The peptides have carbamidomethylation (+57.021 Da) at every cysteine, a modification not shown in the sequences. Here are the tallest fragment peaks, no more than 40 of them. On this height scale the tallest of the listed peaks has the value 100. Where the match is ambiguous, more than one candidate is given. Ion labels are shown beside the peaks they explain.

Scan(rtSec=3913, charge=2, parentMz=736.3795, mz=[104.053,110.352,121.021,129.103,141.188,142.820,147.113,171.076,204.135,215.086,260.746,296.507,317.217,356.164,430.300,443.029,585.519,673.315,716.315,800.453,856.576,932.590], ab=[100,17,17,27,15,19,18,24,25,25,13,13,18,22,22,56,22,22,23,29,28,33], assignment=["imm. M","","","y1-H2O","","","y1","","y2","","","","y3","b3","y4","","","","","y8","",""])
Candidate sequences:
1) (pyro)-QLMTSQGTPDILGK 0.90
PTMs: cyclisation to pyroglutamate on the N-terminus | Theoretical neutral mass: 1470.7388 Da | Source protein: Periplasmic binding protein domain-containing protein (HMPREF9195_00529, A0AA87NTS4)

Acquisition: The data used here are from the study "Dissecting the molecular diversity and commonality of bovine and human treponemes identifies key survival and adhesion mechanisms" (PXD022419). The sample: material: cell pellet. Enzyme used for proteolysis: trypsin. Data were collected on Q Exactive.